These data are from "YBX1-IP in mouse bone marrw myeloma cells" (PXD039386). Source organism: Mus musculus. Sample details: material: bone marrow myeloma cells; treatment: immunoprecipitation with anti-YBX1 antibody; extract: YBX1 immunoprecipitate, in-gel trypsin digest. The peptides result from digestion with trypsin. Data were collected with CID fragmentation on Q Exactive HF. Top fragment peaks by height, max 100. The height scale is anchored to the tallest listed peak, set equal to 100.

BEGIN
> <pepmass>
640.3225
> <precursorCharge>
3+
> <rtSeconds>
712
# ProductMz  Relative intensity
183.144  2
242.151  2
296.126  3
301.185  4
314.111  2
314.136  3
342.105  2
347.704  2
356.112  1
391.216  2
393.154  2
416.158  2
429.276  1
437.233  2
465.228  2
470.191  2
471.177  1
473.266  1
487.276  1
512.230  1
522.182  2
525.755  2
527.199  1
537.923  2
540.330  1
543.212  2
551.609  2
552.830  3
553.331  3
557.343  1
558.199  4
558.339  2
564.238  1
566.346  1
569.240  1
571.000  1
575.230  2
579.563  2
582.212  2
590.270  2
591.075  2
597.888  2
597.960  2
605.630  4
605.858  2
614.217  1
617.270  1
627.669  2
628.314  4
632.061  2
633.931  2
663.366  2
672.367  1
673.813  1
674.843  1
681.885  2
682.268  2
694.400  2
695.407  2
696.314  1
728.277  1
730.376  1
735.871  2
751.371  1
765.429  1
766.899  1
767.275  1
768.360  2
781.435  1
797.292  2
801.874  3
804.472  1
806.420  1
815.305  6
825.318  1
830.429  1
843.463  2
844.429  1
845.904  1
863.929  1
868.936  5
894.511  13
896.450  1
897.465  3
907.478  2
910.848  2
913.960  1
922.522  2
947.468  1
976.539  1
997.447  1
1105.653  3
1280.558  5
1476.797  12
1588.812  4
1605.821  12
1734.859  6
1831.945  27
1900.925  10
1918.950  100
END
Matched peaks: 301.185 y3 +PGK, 429.276 y4 +K, 557.343 y5 +Q, 694.400 y6 +H, 347.704 y6 2+, 781.435 y7 +S, 391.216 y7 2+, 894.511 y8 +I, 552.830 y10 2+ +PI, 1476.797 y13 +DQE, 1605.821 y14 +E, 1734.859 y15 +E, 1831.945 y16 +P, 314.136 b3 +SPE, 558.199 b5 +ED, 815.305 b7 +QE, 672.367 y12-H2O 2+, 730.376 y13-NH3 2+, 1588.812 y14-NH3, 296.126 b3-H2O, 797.292 b7-H2O, 1918.950 p, 470.191 internal DQEP, 728.277 internal PEEDQE, 553.331 y10 2+ isotope
Proposed peptides:
1. SPEEDQEPIISHQKPGK [confident]
Modifications: none | Matched intensity: 60% | Bonds covered: 12 of 16 | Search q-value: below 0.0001 | Protein match: Elongin-A (Eloa, Q8CB77) | Position in protein: 195-211 | Protein's organism: Mus musculus | Neutral mass: 1917.946 Da